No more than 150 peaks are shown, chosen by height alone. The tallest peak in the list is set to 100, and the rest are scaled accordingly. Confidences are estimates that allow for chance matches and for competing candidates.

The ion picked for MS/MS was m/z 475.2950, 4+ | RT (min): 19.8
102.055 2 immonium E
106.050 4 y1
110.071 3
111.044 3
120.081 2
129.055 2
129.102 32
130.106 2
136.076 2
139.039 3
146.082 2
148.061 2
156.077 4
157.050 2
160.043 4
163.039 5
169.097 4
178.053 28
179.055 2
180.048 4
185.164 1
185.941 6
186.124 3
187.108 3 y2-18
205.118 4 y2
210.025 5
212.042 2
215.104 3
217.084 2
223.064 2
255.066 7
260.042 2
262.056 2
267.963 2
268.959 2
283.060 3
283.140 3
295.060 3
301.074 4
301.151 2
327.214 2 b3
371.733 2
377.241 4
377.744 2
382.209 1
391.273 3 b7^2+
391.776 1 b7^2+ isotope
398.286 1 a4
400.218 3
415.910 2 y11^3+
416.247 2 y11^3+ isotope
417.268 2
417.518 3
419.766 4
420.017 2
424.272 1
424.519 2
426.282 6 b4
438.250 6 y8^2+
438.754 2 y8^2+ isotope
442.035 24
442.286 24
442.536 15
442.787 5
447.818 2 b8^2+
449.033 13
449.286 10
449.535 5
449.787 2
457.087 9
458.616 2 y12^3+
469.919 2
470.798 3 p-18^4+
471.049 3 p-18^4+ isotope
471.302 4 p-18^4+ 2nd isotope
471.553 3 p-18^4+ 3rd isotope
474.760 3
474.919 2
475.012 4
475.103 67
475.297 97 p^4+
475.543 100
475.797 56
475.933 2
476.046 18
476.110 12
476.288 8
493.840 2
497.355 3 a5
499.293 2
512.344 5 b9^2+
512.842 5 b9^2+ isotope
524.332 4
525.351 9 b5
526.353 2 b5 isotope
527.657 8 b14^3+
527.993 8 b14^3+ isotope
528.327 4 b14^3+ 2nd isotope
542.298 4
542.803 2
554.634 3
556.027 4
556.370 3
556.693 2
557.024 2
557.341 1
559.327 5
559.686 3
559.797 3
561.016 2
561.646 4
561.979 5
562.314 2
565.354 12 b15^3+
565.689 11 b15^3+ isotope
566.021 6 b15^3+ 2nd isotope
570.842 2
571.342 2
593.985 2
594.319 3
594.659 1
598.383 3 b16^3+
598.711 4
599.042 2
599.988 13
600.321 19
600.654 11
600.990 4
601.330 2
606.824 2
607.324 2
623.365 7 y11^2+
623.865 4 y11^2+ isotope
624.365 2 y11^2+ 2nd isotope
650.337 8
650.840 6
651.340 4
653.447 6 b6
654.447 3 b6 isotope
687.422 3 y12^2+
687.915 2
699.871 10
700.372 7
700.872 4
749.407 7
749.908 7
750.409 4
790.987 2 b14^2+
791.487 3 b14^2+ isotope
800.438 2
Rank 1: RAVVVKKIETRDGKLVS
Reliability: high, 99%
Alternative assignments: none
Elemental formula: C83H152N26O24
Calculated monoisotopic mass: 1897.1473 Da
Intensity explained: 26%
Source protein: Keratin, type II cytoskeletal 8 (KRT8, P05787)
Residues: 459-475
Taxon: Homo sapiens
Order not shown by the fragments: R1-V3, T10-K14

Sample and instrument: Taxonomy: Homo sapiens. Conditions of this sample: genotype: CPE knockout. The workflow contained no protease digestion step. MS instrument: Orbitrap Exploris 480.